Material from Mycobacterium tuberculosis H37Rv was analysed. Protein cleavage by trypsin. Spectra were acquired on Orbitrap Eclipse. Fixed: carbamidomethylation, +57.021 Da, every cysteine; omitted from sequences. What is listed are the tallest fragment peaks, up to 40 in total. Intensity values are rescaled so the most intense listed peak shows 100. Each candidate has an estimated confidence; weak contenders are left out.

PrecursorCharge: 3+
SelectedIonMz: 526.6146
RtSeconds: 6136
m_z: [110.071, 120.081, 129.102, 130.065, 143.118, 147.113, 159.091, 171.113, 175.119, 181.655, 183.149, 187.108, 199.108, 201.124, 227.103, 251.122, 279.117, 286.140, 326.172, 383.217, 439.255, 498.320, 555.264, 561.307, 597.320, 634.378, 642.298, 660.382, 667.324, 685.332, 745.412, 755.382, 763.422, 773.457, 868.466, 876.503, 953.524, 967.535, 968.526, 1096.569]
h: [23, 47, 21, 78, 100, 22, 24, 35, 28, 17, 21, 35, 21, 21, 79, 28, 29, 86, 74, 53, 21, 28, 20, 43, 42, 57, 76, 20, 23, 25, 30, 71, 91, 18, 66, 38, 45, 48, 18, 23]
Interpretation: GLDVPEVLLSGDHAR - 99%
Mods: none | Calculated monoisotopic mass: 1576.8209 Da | Mass error: +0.7 ppm | Bond coverage: 11 of 14 | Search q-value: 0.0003 | Protein match: tRNA (guanine-N(1)-)-methyltransferase (trmD, P9WFY7) | Taxon: Mycobacterium tuberculosis | Observed mass: 1576.822 Da | Stretches of unproven order: G1-L2, G11-D12, H13-A14
Matched peaks: a2 = 143.118 | b3 = 286.140 | int PE = 227.103 | y6 = 642.298 | int VPE = 326.172 | y7 = 755.382 | y8 = 868.466 | y3 = 383.217 | y9 = 967.535 | y11^2 = 597.320 | b2 = 171.113 | y1 = 175.119 | y10 = 1096.569 | immonium H = 110.071 | int LS = 201.124 | int PE-28 = 199.108 | int PEVL = 439.255 | y5 = 555.264